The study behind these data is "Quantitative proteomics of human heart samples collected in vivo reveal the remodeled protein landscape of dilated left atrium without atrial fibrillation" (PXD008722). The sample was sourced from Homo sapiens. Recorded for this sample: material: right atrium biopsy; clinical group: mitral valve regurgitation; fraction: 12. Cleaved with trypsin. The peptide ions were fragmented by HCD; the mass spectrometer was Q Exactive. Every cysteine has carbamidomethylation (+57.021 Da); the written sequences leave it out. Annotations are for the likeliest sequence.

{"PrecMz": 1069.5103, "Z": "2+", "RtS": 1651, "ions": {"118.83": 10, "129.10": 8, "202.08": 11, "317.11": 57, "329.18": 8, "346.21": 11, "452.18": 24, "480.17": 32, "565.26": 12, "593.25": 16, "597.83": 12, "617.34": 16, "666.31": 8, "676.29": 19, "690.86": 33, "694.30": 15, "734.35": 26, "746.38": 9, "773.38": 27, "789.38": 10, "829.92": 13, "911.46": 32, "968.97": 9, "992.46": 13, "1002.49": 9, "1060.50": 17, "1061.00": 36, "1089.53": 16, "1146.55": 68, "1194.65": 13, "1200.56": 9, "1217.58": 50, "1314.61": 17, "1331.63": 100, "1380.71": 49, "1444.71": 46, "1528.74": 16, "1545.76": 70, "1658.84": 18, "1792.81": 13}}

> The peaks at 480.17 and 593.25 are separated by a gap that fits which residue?
A gap of 113.08 fits leucine or isoleucine (L/I), residue mass 113.08.

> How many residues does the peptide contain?
Peptide length = 19 residues.

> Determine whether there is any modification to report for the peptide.
The answer is no.

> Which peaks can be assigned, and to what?
346.21 [y3+ +QAK]; 617.34 [y5+ +RD]; 746.38 [y6+ +E]; 1002.49 [y8+ +QQ]; 1089.53 [y9+ +S]; 1146.55 [y10+ +G]; 1217.58 [y11+ +A]; 1331.63 [y12+ +N]; 666.31 [y12++]; 1444.71 [y13+ +L]; 1545.76 [y14+ +T]; 773.38 [y14++]; 1658.84 [y15+ +L]; 829.92 [y15++]; 911.46 [y16++ +Y]; 968.97 [y17++ +D]; 202.08 [b2+ +SN]; 317.11 [b3+ +D]; 480.17 [b4+ +Y]; 593.25 [b5+ +L]; 694.30 [b6+ +T]; 992.46 [b9+ +LNA]; 1792.81 [b16+]; 129.10 [y1-H2O+]; 329.18 [y3-NH3+]; 565.26 [y10-NH3++]; 1200.56 [y11-NH3+]; 1314.61 [y12-NH3+]; 1528.74 [y14-NH3+]; 676.29 [b6-H2O+]; 789.38 [b7-H2O+]; 452.18 [a4+]; 1060.50 [parent-H2O++]; 1061.00 [parent-NH3++]

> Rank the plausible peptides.
* SNDYLTLNAGSQQERDQAK 99%

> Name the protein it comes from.
Muscular LMNA-interacting protein (MLIP, Q5VWP3), residues 87 to 105.

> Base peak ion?
The signal at m/z 1331.63 is annotated y12+: the last 12 residues (NAGSQQERDQAK), charge 1+.